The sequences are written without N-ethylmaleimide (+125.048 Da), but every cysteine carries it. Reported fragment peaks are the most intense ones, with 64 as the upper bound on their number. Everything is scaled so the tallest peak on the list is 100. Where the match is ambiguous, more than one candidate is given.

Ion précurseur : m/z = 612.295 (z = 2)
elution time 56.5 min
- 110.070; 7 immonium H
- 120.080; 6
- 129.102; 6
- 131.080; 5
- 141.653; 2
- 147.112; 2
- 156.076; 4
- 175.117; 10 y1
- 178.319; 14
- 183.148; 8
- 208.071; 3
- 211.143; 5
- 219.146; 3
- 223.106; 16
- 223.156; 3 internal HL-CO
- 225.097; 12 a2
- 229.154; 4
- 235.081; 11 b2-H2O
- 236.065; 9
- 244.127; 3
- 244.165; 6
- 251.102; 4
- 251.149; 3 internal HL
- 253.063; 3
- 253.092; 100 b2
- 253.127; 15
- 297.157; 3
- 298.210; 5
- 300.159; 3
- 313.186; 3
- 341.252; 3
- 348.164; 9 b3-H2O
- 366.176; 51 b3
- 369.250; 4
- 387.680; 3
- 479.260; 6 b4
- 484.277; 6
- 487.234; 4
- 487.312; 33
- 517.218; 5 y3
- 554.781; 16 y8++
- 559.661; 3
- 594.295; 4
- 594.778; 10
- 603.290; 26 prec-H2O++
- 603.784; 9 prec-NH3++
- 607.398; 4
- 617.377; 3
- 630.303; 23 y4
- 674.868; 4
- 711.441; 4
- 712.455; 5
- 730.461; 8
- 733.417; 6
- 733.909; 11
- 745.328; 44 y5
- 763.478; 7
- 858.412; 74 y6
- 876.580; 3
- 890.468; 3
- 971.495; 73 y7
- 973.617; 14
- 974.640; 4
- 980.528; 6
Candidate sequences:
#1 DHLIDLCNR - 99%
Modified residues: only the fixed ones | Calculated monoisotopic mass: 1222.5765 Da | Cleavages seen: 7 of 8 | Order not fixed by the main ion series: C7-N8

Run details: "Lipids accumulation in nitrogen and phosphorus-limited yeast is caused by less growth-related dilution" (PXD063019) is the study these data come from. Species in the dataset: Yarrowia lipolytica and Rhodotorula toruloides. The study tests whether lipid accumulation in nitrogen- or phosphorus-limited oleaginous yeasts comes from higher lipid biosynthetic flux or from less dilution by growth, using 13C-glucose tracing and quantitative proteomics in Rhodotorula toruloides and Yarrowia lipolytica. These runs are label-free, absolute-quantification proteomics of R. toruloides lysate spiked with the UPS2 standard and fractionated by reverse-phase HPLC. Proteins were subjected to digestion with trypsin. Fragmentation was done with HCD.